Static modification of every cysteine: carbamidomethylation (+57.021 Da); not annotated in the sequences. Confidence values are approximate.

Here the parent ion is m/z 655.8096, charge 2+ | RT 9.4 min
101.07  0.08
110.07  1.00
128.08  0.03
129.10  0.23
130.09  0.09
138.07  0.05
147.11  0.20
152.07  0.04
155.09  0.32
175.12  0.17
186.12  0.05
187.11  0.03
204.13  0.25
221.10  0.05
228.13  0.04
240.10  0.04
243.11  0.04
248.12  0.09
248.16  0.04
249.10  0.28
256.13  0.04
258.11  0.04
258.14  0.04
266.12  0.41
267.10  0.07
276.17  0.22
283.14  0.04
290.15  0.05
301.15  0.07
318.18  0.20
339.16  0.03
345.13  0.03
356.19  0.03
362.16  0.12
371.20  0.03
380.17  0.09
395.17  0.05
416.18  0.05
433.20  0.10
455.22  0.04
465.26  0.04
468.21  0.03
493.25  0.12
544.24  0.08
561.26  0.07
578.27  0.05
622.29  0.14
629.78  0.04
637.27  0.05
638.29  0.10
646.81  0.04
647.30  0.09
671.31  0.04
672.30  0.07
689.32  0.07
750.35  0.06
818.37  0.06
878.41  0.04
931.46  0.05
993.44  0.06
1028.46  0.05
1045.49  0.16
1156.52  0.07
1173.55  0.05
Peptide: HQNLEQQDNGK
ID confidence: high
Alternatives: none found
Chemical formula: C52H83N19O21
Mass error: +2.7 ppm
Share of listed intensity explained: 76%
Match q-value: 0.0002
Species: Caenorhabditis elegans
Ions assigned:
110.07  immonium H
266.12  b(2)
249.10  b(2)-NH3
204.13  y(2)
129.10  y(1)-H2O
318.18  y(3)
147.11  y(1)
1045.49  y(9)
622.29  b(5)
362.16  b(3)-H2O
493.25  b(4)
433.20  y(4)
248.12  b(2)-H2O
130.09  y(1)-NH3
647.30  precursor-NH3^2+
380.17  b(3)
101.07  immonium Q
544.24  y(5)-NH3
672.30  y(6)-NH3
689.32  y(6)
561.26  y(5)
1156.52  y(10)-NH3
301.15  y(3)-NH3
818.37  y(7)
993.44  b(8)
750.35  b(6)
186.12  y(2)-H2O
1028.46  y(9)-NH3
1173.55  y(10)
578.27  y(10)-H2O^2+
931.46  y(8)
416.18  y(4)-NH3
646.81  precursor-H2O^2+
465.26  a(4)
240.10  EQ-H2O internal
243.11  QN internal
878.41  b(7)
228.13  NL internal
671.31  y(6)-H2O
258.11  EQ internal
187.11  y(2)-NH3
356.19  QNL internal

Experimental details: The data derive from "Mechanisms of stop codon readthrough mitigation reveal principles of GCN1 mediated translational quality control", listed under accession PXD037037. The study's record names Caenorhabditis elegans and Homo sapiens. Proteins were digested with trypsin. The fragmentation method was HCD, and the measurements were made on Q Exactive HF.